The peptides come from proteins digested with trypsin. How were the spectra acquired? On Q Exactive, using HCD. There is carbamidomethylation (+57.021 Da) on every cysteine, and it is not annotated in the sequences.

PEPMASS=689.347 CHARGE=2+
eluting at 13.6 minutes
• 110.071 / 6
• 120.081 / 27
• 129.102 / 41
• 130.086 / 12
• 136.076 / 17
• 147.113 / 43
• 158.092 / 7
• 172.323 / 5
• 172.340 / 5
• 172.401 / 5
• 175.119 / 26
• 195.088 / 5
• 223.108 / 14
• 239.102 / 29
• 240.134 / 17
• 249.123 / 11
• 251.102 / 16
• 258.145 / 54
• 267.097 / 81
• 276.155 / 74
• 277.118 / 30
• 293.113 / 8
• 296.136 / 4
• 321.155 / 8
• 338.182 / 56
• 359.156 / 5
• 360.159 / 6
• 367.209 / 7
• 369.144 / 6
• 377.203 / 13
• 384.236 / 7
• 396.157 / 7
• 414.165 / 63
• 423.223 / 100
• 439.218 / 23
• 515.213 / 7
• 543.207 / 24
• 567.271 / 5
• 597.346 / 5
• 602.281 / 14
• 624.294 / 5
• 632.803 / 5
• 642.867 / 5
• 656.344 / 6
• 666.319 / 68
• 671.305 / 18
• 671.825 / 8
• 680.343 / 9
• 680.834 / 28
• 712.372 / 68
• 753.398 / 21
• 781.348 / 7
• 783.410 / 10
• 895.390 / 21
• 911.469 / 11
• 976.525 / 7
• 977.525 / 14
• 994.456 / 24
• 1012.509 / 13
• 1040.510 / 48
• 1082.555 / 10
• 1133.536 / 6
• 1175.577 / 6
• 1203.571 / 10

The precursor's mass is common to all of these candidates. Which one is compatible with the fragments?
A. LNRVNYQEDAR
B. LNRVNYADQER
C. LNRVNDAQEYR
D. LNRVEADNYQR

Final answer: C, LNRVNDAQEYR. Matching b and y ions: 9 for A, 9 for B, 14 for C and 7 for D.

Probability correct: 0.99
Peak labels: 136.076 [immonium Y], 158.092 [y1-NH3], 175.119 [y1], 321.155 [y2-NH3], 338.182 [y2], 367.209 [b3-NH3], 384.236 [b3], 567.271 [y9-NH3²⁺], 597.346 [b5], 624.294 [y10-NH3²⁺], 632.803 [y10²⁺], 666.319 [y5], 680.343 [precursor-H2O²⁺], 680.834 [precursor-NH3²⁺], 712.372 [b6], 781.348 [y6], 783.410 [b7], 895.390 [y7], 911.469 [b8], 994.456 [y8], 1012.509 [a9], 1040.510 [b9], 1133.536 [y9-NH3], 1175.577 [a10], 1203.571 [b10]